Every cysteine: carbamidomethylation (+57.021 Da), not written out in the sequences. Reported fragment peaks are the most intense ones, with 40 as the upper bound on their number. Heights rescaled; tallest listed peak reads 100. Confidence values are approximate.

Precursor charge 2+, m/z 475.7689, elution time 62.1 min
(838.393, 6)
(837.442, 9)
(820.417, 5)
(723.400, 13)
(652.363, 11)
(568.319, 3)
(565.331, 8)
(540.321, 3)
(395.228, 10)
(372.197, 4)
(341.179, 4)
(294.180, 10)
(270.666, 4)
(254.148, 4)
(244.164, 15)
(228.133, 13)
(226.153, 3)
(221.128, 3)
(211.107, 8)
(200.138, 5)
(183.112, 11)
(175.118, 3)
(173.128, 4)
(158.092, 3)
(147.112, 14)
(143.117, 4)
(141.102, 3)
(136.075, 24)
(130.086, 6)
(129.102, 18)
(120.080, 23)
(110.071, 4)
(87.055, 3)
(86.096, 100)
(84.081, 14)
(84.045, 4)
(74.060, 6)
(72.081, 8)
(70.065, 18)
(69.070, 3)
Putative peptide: LNASGLTFK
ID confidence: 0.99
Runners-up: n/a
PTMs: none; Chemical formula: C43H71N11O13; Calculated monoisotopic mass: 949.5233 Da; Precursor mass error: -0.0 ppm; Matched intensity: 67%; From protein: Sulfotransferase domain-containing protein (MEDL_15578, A0A8S3R715); Location: 390-398; Species: Mytilus edulis
Peak assignments: 86.096 = Imm-L/I; 120.080 = Imm-F; 129.102 = y1-H2O; 84.081 = Imm-K-NH3; 147.112 = y1; 723.400 = y7; 228.133 = b2; 652.363 = y6; 294.180 = y2; 395.228 = y3; 837.442 = y8; 565.331 = y5; 211.107 = b2-NH3; 74.060 = Imm-T; 130.086 = y1-NH3; 200.138 = a2; 820.417 = y8-NH3; 87.055 = Imm-N

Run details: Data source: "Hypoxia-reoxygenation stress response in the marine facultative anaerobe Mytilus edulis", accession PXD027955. Sample: Mytilus edulis. The study tests how isolated mitochondria of the blue mussel respond to acute hypoxia-reoxygenation stress (10 min anoxia then 15 min reoxygenation) compared with normoxic controls. Enriched mitochondrial phosphoproteins were analysed by label-free LC-MS/MS in five biological replicates per condition. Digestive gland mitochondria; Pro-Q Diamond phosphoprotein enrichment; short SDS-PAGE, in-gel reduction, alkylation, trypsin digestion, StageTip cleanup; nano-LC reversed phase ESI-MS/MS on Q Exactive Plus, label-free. Recorded for this sample: material: digestive gland mitochondria; extract: phosphoprotein enrichment; treatment: normoxic control. Digestion enzyme: trypsin.